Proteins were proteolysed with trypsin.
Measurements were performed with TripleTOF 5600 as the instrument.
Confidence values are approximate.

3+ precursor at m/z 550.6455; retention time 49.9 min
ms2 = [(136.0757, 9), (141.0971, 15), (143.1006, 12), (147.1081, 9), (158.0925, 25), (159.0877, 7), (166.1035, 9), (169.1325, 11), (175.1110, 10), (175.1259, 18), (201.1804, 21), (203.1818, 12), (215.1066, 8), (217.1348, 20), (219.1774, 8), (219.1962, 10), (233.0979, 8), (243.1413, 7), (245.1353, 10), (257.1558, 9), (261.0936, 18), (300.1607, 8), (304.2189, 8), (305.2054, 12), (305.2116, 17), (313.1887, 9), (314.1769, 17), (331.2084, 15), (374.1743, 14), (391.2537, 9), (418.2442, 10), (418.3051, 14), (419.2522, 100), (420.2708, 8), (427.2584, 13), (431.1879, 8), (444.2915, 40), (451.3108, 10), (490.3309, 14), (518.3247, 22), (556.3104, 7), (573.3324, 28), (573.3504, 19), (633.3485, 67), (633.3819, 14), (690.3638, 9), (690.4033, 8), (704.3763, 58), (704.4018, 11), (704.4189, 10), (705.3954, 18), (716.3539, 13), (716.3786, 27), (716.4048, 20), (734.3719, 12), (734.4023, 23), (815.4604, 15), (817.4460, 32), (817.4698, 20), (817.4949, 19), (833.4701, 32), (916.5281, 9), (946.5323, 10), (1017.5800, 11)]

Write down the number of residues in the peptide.
It contains 12 residues.

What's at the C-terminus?
R = arginine.

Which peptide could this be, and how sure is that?
[iTRAQ8plex]-NVDTVLMELGVR - very strong

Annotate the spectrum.
158.0925: y1-NH3; 257.1558: y2-NH3; 305.2116: whole tag; 314.1769: y3-NH3; 331.2084: y3; 374.1743: int LME; 391.2537: a1; 419.2522: b1; 427.2584: y4-NH3; 444.2915: y4; 490.3309: a2; 518.3247: b2; 556.3104: y5-NH3; 573.3324: y5; 633.3485: b3; 704.3763: y6; 716.3786: b4-H2O; 734.4023: b4; 815.4604: b5-H2O; 817.4698: y7; 833.4701: b5; 916.5281: y8; 946.5323: b6; 1017.5800: y9